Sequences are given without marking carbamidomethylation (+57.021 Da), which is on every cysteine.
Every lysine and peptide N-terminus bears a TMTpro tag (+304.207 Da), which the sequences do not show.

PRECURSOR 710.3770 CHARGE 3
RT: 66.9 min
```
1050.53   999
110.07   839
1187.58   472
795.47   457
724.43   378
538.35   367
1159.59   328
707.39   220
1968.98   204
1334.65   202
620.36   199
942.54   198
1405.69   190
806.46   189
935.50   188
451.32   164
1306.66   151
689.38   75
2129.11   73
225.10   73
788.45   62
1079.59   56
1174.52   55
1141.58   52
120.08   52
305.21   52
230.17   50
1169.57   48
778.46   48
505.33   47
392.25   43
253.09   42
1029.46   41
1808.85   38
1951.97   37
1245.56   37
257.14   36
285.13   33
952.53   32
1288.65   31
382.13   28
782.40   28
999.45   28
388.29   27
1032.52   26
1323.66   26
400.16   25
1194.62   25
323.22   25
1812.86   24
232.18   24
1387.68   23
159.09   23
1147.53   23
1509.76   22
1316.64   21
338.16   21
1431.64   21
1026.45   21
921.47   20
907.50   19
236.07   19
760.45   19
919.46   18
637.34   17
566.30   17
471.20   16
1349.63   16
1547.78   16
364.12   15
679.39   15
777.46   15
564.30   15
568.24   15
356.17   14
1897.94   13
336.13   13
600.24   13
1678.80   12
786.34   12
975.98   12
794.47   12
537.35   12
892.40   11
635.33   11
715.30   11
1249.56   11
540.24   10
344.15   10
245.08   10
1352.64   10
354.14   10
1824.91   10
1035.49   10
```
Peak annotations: F immonium 120.08; intact tag 305.21; y1 451.32; y2 538.35; y4-NH3 707.39; y5-H2O 777.46; y5 795.47; y6 942.54; b7-H2O 1169.57; b7 1187.58; b8-H2O 1316.64; b8 1334.65; b9-H2O 1387.68; b9 1405.69; y11 1547.78; b12 1678.80; precursor 2129.11
Hits:
- NYFFVDPFADASK: 55%

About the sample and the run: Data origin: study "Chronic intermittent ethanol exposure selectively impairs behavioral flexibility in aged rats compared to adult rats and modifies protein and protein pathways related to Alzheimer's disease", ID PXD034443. The sample originates from Rattus norvegicus. Experimental condition: material: hippocampus; time: aged (70 weeks old at start); tmt mix: ethanol gavage and water gavage rats; fraction: 24. The protease here was trypsin. Mass spectrometer used: Q Exactive HF.